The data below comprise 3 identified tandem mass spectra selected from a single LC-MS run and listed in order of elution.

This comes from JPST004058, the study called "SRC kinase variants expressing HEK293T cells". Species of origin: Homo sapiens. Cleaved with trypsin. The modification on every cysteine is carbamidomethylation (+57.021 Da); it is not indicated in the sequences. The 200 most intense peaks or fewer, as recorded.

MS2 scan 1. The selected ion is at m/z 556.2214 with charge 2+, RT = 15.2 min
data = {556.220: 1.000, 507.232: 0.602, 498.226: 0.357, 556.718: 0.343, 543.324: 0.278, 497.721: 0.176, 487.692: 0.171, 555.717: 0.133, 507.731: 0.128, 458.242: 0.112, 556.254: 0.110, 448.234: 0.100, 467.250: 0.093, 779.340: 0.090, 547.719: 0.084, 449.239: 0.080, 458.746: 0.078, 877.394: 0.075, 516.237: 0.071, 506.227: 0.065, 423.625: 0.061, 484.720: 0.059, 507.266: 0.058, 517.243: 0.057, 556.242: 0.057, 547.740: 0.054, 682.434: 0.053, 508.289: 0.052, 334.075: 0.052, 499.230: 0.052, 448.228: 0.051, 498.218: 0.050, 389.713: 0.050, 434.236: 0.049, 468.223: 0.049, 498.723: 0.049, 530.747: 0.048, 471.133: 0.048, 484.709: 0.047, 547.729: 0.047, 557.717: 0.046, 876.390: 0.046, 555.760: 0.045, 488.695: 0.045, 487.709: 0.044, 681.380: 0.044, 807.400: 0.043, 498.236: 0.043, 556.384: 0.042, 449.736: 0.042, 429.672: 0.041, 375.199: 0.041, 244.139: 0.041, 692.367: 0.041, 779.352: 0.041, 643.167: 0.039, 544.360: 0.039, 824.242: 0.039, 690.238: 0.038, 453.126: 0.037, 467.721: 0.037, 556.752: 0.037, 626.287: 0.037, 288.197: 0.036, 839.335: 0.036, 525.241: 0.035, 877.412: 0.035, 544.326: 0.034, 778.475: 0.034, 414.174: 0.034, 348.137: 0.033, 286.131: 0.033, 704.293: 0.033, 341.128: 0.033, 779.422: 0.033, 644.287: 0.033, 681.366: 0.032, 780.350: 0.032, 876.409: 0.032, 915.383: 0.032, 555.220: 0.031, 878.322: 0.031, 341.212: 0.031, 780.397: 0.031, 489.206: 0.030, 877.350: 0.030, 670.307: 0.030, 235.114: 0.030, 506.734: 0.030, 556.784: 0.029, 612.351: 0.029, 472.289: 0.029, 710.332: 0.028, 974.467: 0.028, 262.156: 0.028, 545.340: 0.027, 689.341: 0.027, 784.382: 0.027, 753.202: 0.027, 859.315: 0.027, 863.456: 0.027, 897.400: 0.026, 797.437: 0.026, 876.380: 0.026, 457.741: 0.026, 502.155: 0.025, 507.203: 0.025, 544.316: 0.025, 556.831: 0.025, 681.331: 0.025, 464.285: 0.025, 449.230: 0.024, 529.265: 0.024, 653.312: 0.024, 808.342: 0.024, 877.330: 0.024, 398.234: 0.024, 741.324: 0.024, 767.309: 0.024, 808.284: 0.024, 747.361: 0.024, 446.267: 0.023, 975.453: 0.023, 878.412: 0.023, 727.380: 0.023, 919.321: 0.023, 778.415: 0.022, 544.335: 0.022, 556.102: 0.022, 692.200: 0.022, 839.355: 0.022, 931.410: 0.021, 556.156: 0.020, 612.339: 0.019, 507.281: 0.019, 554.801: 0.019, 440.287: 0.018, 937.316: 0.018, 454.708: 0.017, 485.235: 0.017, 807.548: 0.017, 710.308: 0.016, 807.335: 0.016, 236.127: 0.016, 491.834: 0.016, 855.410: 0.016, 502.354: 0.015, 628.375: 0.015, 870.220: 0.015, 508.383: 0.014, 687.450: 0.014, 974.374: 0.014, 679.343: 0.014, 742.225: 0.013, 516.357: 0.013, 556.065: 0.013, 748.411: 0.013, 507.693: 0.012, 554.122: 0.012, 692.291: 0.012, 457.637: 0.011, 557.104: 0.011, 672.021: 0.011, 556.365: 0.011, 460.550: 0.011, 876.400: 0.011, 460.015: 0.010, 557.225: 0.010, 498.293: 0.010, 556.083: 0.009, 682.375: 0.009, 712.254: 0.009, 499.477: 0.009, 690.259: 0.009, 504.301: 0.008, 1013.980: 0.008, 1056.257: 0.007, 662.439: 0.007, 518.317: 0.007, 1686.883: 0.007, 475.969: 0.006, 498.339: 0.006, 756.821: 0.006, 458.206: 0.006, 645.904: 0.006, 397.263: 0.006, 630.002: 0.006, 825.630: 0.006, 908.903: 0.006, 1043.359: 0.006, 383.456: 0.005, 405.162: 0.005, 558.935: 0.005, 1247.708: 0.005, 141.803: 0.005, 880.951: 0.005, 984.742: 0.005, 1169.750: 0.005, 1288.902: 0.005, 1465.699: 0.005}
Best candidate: HPS[+79.9663]S[+79.9663]PSALR, probability 99%
Calculated monoisotopic mass: 1110.4260 Da
Error: +2.0 ppm
Share of listed intensity explained: 30%
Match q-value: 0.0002
Neutral mass: 1110.428 Da
Matched peaks: b2 = 235.11, y4 = 446.27, b4-H3PO4 = 471.13, y8^2+ = 487.69, precursor-H3PO4^2+ = 507.23, y5 = 543.32, y5 13C = 544.33, precursor^2+ = 556.22, y6-H3PO4 = 612.35, y6 = 710.33, b6 = 753.20, y7-H3PO4 = 779.34, y7-H3PO4 13C = 780.35, b7 = 824.24, b8-H3PO4 = 839.34, y7-H2O = 859.32, y8-H3PO4 = 876.39, y7 = 877.33, b8-H2O = 919.32, b8 = 937.32, y8 = 974.37

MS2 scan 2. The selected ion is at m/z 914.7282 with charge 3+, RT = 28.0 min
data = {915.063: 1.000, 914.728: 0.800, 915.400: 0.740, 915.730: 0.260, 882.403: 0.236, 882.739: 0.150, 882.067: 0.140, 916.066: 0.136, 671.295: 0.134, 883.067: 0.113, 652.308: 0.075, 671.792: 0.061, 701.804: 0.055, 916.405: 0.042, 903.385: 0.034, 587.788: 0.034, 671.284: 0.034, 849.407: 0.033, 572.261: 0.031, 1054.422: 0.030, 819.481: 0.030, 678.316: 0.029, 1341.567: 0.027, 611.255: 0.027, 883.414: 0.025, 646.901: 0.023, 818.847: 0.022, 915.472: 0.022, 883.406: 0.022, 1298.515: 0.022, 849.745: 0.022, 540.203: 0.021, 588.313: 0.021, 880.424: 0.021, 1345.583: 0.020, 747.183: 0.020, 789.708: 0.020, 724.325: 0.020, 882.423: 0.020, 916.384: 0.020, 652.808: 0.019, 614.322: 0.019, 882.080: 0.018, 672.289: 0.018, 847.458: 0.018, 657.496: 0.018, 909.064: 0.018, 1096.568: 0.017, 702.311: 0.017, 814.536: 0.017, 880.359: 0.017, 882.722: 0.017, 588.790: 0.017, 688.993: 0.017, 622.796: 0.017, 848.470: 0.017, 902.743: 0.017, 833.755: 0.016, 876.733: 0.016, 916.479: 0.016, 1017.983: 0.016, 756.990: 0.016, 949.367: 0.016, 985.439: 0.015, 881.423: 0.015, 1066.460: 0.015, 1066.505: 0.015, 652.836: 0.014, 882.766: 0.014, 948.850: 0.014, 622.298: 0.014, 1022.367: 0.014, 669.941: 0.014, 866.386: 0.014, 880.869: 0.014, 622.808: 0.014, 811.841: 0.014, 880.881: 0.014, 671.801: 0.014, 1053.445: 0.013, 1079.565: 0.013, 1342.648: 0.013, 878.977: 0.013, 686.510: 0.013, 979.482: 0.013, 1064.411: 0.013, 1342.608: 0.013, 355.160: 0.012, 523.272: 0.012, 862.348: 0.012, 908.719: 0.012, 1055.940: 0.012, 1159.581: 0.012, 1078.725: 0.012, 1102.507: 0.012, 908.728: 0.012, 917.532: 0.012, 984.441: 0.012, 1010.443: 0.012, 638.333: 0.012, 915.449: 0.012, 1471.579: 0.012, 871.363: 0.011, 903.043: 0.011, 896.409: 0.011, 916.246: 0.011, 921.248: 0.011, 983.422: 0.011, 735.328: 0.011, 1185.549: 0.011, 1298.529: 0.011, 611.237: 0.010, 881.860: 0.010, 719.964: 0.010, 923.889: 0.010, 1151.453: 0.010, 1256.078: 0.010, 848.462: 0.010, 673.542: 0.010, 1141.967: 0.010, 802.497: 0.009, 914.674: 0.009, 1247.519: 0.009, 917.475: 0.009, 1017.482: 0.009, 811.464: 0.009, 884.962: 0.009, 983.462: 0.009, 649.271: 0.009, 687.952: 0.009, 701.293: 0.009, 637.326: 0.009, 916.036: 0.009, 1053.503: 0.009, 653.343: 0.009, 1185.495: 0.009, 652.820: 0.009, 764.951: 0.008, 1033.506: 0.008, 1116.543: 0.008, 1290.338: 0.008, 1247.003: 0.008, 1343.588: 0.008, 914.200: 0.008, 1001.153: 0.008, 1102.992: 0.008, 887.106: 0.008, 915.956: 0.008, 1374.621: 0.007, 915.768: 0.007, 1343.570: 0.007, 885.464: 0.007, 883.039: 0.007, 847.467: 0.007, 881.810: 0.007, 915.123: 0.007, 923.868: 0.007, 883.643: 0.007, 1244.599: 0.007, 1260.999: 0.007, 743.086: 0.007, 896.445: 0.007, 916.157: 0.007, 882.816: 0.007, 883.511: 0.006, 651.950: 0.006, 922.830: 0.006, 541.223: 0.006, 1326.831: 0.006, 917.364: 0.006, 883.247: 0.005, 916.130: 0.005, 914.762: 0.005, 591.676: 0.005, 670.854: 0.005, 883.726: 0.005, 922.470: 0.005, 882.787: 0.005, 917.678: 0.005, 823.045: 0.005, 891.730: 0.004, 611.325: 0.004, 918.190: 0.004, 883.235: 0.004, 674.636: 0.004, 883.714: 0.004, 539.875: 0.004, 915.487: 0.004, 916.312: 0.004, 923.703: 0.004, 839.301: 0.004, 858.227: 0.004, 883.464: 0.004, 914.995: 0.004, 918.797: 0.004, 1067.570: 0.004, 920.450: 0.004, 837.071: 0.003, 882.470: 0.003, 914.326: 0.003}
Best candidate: HIKEEPLS[+79.9663]EEEPCTSTAIAS[+79.9663]PEK, probability 90%
Calculated monoisotopic mass: 2741.1544 Da
Error: +3.0 ppm
Share of listed intensity explained: 17%
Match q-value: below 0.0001
Neutral mass: 2741.163 Da
Matched peaks: b9-H3PO4^2+ = 523.27, y4 = 540.20, b9^2+ = 572.26, b10-H3PO4^2+ = 587.79, y5 = 611.24, y12-H3PO4^2+ = 622.30, y12-H3PO4^2+ 13C = 622.80, b5 = 637.33, b11-H3PO4^2+ = 652.31, b11-H3PO4^2+ 13C = 652.81, y12^2+ = 671.30, y12^2+ 13C = 671.79, y12^2+ 13C = 671.80, y12^2+ 13C2 = 672.29, b11^2+ = 701.29, y6 = 724.33, b7 = 847.46, b7 13C = 848.46, b14-H2O^2+ = 871.36, b14^2+ = 880.36, precursor-H3PO4^3+ = 882.07, precursor-H3PO4^3+ 13C = 882.40, y8 = 896.41, precursor-H2O^3+ = 908.72, b15^2+ = 923.89, y9 = 983.46, b18-H3PO4^2+ = 1017.48, b18-H3PO4^2+ 13C = 1017.98, b18^2+ = 1066.46, b20^2+ = 1185.50, b22^2+ = 1298.53, y12 = 1341.57

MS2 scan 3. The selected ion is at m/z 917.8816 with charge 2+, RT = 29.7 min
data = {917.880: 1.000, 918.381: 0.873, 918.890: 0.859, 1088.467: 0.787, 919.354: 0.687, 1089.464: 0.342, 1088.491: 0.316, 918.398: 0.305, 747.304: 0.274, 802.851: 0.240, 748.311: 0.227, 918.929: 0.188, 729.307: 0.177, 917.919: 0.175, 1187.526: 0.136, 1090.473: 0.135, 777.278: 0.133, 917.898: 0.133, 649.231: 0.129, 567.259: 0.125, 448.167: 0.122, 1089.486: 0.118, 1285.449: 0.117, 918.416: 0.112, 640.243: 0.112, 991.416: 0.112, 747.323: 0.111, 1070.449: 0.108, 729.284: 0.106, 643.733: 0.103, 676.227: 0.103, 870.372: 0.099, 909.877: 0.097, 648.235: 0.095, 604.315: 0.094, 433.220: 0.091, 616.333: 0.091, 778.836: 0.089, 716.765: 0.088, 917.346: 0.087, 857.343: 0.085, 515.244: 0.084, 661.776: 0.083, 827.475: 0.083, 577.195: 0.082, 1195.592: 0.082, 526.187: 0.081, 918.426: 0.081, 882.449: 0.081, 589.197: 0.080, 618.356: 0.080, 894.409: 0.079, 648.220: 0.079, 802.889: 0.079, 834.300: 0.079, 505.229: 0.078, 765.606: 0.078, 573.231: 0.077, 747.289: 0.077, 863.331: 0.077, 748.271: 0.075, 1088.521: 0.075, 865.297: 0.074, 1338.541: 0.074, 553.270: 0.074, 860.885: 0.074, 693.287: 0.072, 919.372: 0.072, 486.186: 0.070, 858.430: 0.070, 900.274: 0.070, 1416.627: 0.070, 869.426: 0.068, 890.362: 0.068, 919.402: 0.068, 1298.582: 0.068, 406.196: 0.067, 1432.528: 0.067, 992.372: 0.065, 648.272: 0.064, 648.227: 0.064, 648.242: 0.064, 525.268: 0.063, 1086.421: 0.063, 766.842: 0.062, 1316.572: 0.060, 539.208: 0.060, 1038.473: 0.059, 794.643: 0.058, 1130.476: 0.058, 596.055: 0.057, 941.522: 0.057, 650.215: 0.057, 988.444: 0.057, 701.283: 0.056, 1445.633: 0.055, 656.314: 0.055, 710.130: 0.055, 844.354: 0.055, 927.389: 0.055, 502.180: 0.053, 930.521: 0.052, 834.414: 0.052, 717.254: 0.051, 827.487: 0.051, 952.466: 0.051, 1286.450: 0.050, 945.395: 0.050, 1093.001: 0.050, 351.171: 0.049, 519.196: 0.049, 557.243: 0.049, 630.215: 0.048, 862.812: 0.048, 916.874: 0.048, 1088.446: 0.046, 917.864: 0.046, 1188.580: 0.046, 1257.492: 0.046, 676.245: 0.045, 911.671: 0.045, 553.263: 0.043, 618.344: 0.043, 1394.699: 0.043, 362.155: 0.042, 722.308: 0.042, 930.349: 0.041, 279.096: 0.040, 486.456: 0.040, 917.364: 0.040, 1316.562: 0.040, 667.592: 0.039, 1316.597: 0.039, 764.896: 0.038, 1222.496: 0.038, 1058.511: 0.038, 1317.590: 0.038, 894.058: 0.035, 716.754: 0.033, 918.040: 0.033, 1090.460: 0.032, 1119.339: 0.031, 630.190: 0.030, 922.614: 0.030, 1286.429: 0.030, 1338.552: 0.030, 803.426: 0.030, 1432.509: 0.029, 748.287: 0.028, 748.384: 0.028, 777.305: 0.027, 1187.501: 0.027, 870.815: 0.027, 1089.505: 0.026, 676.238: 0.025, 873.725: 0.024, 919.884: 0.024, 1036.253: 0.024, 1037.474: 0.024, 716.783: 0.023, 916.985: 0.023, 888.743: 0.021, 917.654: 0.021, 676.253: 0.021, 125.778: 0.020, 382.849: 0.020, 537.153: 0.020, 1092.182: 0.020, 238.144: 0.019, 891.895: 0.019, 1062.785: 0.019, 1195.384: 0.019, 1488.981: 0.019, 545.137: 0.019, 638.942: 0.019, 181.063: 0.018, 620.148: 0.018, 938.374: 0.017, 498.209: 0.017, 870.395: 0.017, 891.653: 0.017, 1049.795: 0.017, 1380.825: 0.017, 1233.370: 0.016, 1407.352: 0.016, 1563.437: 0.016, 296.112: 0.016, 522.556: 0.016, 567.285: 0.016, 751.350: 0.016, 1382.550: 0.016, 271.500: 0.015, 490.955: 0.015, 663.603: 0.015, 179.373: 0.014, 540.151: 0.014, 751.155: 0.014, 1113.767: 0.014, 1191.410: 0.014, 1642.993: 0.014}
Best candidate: ACASEEVPTLTY[+79.9663]EER, probability 99%
Calculated monoisotopic mass: 1833.7492 Da
Error: -0.3 ppm
Share of listed intensity explained: 23%
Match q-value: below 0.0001
Neutral mass: 1833.749 Da
Matched peaks: b5 = 519.20, b6-H2O = 630.22, b6 = 648.23, y4 = 676.23, b7-H2O = 729.28, b7 = 747.30, y12^2+ = 766.84, y5 = 777.28, b8 = 844.35, y6 = 890.36, precursor^2+ = 917.88, b9-H2O = 927.39, b9 = 945.40, y7 = 991.42, y8-H2O = 1070.45, y8 = 1088.47, y8 13C = 1089.46, y8 13C2 = 1090.46, y9 = 1187.53, y10-H2O = 1298.58, y10 = 1316.57, y11 = 1445.63